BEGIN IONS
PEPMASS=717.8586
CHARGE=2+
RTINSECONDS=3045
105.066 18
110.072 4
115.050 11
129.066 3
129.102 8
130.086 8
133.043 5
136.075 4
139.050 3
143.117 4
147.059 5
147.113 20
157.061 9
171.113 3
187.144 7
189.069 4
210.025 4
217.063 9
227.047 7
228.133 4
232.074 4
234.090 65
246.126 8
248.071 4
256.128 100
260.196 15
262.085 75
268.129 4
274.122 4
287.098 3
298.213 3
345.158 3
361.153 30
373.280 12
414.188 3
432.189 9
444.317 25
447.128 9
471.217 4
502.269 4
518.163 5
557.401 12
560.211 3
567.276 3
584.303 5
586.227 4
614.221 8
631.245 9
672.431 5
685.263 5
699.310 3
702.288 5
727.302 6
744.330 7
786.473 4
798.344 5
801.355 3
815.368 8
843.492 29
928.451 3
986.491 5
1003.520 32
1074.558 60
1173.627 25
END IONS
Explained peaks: 262.09 [b2], 234.09 [a2], 1074.56 [y10], 1003.52 [y9], 361.15 [b3], 843.49 [y8], 1173.63 [y11], 444.32 [y4], 147.11 [y1], 260.20 [y2], 373.28 [y3], 557.40 [y5], 447.13 [int(C[Carbamidomethyl]GND)], 432.19 [b4], 130.09 [y1-NH3], 129.10 [y1-H2O], 246.13 [int(C[Propionamide]V-CO)], 986.49 [y9-NH3], 133.04 [imm(C(cam))], 672.43 [y6], 232.07 [int(AC[Carbamidomethyl])], 143.12 [int(VA-CO)], 274.12 [int(C[Propionamide]V)], 786.47 [y7], 502.27 [y9++], 345.16 [int(C[Propionamide]VA)], 287.10 [int(GND)], 298.21 [int(IAL)], 171.11 [int(VA)]
Sequence: SC[Propionamide]VAC[Carbamidomethyl]GNDIALIK [75%]

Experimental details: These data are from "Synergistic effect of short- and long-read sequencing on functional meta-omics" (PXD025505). Experimental condition: organism: human gut metagenome; material: feces; clinical group: healthy; extract: protein fraction from sequential DNA/RNA/protein extraction, in-gel tryptic digest. Digestion was done with trypsin. The measurements were made on Q Exactive HF.